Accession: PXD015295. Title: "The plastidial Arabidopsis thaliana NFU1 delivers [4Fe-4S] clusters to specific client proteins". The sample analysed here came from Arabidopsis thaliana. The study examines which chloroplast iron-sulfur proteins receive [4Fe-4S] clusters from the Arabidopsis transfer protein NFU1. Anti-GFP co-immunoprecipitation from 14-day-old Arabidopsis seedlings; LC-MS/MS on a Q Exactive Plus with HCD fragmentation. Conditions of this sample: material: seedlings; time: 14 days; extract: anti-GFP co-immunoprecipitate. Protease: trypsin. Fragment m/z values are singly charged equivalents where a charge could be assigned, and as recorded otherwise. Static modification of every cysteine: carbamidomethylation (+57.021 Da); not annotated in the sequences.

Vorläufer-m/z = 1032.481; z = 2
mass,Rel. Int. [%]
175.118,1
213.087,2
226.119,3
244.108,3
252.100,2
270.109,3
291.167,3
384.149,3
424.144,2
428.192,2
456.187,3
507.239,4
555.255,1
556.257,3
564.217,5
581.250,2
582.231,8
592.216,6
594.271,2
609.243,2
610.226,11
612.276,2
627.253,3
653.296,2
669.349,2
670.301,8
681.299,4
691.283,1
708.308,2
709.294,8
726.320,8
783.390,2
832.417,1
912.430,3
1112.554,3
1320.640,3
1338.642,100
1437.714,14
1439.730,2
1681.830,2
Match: NGPDGWVPESIEIYSEGSK
ID confidence: 99%
Other candidates: -
Molecular formula: C91H134N22O33
Cleavages seen: 9 of 18
Peak assignments: 213.09 = int PD, 244.11 = int GW, 252.10 = b3-NH3, 270.11 = int GPD, 291.17 = y3, 384.15 = b4, 424.14 = b5-NH3, 456.19 = int PDGW, 507.24 = y5, 555.26 = int PDGWV, 609.24 = b6-H2O, 610.23 = b6-NH3, 627.25 = b6, 669.35 = int PESIEI, 670.30 = y6, 708.31 = b7-H2O, 709.29 = b7-NH3, 726.32 = b7, 783.39 = y7, 912.43 = y8, 1112.55 = y10, 1320.64 = y12-H2O, 1338.64 = y12, 1437.71 = y13